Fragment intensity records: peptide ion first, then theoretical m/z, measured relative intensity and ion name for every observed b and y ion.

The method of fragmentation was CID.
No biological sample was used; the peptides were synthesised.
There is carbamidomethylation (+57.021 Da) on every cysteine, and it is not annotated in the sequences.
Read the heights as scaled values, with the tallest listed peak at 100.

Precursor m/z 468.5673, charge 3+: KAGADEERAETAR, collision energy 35
{347.204, 2} "y3"
{352.196, 4} "y6^2"
{416.717, 23} "y7^2"
{429.209, 1} "b8^2"
{443.225, 2} "b5"
{481.239, 17} "y8^2"
{538.752, 3} "y9^2"
{547.283, 1} "y5"
{572.267, 4} "b6"
{574.271, 2} "y10^2"
{602.781, 24} "y11^2"
{615.291, 1} "b12^2"
{638.300, 100} "y12^2"

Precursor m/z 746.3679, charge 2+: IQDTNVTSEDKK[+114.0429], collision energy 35
{242.150, 10} "b2"
{261.156, 15} "y1"
{357.177, 11} "b3"
{389.251, 15} "y2"
{411.204, 2} "y6^2"
{458.225, 3} "b4"
{504.278, 20} "y3"
{517.759, 1} "y8^2"
{568.283, 3} "y9^2"
{572.267, 7} "b5"
{625.797, 7} "y10^2"
{633.320, 17} "y4"
{671.336, 34} "b6"
{689.826, 43} "y11^2"
{720.352, 47} "y5"
{772.384, 7} "b7"
{821.400, 100} "y6"
{859.416, 4} "b8"
{920.468, 19} "y7"
{988.458, 4} "b9"
{1034.511, 14} "y8"
{1103.485, 14} "b10"
{1135.559, 21} "y9"
{1231.580, 11} "b11"
{1250.586, 57} "y10"

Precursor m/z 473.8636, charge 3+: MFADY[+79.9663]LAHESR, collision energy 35
{262.151, 2} "y2"
{279.116, 9} "b2"
{350.153, 2} "b3"
{391.194, 1} "y3"
{465.180, 2} "b4"
{528.253, 1} "y4"
{535.719, 11} "y8^2"
{571.237, 100} "y9^2"
{644.772, 31} "y10^2"

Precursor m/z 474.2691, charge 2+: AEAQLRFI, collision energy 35
{201.087, 45} "b2"
{272.124, 19} "b3"
{279.170, 5} "y2"
{374.229, 28} "y6^2"
{400.183, 8} "b4"
{408.722, 13} "b7^2"
{438.751, 5} "y7^2"
{669.368, 10} "b6"
{676.414, 27} "y5"
{747.451, 100} "y6"
{816.436, 44} "b7"